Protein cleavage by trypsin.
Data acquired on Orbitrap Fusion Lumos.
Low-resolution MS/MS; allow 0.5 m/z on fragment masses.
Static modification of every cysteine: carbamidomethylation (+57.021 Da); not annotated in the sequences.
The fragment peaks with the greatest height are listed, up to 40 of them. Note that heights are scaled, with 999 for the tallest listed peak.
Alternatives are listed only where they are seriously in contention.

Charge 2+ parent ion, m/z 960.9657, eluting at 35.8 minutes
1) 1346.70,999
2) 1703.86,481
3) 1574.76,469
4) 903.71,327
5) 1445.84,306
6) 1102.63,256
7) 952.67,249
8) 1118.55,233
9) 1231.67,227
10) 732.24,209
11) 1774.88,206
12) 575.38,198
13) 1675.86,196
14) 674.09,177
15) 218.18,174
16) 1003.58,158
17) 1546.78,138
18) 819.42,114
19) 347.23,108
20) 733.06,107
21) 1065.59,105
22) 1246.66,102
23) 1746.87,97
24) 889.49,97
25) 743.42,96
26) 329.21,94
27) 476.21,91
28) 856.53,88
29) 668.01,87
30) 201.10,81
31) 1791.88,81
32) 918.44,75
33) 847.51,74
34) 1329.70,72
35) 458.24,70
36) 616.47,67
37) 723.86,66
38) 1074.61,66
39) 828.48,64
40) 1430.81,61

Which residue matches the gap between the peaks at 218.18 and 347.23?
Measured gap 129.05 versus residue mass 129.04: a match to glutamate (E).

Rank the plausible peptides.
DIGGDERIFVEDVEEAK, probability 0.99

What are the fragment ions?
a2 or y2-NH3 at 201.10; y2 at 218.18; y3-H2O at 329.21; y3 at 347.23; y4 at 476.21; y5 at 575.38; b11(2+) at 616.47; y11(2+) at 668.01; b12(2+) at 674.09; y12(2+) at 732.24; b7 at 743.42; y7 at 819.42; a8 at 828.48; b8 at 856.53; y16(2+) at 903.71; y8 at 918.44; b9 at 1003.58; y9 at 1065.59; a10 at 1074.61; b10 at 1102.63; b11 at 1231.67; b12-NH3 at 1329.70; b12 at 1346.70; b13 at 1445.84; a14 at 1546.78; b14 at 1574.76; y15-NH3 or a15 at 1675.86; b15 at 1703.86; a16 at 1746.87; b16 at 1774.88

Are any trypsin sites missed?
1 missed: after R7.

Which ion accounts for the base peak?
m/z 1346.70 is due to b12, that is, the first 12 residues (DIGGDERIFVED), charge 1+.

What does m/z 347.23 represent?
The identity of the m/z 347.23 peak is y3: the last 3 residues (EAK), charge 1+.